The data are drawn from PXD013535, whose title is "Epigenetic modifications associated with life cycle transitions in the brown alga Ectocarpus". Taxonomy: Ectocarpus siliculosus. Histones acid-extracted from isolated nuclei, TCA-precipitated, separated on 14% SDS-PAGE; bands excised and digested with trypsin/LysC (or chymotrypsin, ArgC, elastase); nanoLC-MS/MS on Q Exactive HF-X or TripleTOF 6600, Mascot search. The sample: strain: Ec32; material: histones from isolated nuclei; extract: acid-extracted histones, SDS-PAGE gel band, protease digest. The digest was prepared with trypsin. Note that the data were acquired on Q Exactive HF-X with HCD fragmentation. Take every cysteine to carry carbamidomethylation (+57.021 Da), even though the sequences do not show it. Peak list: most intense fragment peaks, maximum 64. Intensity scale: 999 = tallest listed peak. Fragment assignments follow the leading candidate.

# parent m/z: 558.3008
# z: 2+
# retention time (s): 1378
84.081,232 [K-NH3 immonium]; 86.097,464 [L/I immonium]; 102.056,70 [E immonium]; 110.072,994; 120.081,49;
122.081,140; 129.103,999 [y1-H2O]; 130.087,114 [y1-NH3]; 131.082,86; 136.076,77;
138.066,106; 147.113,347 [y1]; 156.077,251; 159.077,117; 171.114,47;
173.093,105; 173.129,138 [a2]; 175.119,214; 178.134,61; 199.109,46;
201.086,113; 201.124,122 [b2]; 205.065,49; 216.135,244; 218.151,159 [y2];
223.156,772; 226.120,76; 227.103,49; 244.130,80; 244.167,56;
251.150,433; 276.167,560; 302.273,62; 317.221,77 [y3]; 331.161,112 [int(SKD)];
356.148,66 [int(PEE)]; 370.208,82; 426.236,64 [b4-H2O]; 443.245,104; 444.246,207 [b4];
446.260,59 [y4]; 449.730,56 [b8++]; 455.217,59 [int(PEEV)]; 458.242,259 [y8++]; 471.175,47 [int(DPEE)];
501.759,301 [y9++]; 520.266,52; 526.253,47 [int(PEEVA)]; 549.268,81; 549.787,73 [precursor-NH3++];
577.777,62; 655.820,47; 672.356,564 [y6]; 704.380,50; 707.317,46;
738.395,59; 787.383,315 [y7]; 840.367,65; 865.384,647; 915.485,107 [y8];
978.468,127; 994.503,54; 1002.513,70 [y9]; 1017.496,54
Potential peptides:
1. LSKDPEEVAK: 0.99
Elemental formula: C48H82N12O18
Calculated monoisotopic mass: 1114.5870 Da
Precursor error: +0.0 ppm
Intensity explained: 45%
Cleavages seen: 8 of 9
Protein's organism: Ectocarpus siliculosus
Observed mass: 1114.587 Da
Probably mixed in: HIGTGGMADTR [z=2] - 175.119 = y1, 251.150 = b2, 276.167 = y2, 707.317 = y7, 840.367 = b9, 865.384 = y9, 978.468 = y10